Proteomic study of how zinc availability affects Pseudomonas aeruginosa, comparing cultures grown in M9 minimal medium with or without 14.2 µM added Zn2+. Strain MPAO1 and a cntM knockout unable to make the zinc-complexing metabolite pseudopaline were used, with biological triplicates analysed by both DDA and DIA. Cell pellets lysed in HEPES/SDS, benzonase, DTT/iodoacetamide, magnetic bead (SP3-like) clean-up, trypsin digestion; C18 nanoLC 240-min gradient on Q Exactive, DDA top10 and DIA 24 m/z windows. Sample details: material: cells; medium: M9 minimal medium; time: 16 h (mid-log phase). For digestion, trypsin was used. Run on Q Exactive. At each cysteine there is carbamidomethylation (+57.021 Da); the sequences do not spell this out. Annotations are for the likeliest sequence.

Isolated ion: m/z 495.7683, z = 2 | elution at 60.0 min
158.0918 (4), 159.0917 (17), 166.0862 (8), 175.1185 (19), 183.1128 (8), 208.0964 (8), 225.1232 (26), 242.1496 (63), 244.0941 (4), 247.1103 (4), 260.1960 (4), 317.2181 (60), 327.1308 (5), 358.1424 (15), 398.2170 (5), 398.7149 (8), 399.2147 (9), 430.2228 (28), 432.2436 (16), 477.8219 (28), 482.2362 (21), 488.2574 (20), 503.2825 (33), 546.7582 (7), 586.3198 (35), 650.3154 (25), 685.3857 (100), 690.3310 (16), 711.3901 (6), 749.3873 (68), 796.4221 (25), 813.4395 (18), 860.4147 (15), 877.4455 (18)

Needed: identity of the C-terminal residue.
Lysine, K.

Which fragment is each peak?
- 260.20: y2 +LK
- 317.22: y3 +G
- 432.24: y4 +D
- 503.28: y5 +A
- 650.32: y6 +M[Oxidation]
- 749.39: y7 +V
- 877.45: y8 +Q
- 242.15: b2 +IQ
- 488.26: b4 +VM[Oxidation]
- 586.32: y6-CH4SO
- 685.39: y7-CH4SO
- 860.41: y8-NH3
- 430.22: y8-H2O++
- 225.12: b2-NH3
- 244.09: int ADG
- 247.11: int VM[Oxidation]

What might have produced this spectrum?
IQVM[Oxidation]ADGLK (very strong, 99%)

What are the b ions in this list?
b2 and b4.

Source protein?
3-phosphoshikimate 1-carboxyvinyltransferase (aroA, A0A5E5R794), residues 659 to 667; number of other genes with the same peptide: 1.

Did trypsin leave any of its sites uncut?
The peptide contains none.

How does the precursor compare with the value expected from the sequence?
The m/z should be 495.7681 in theory, so the error is +0.5 ppm.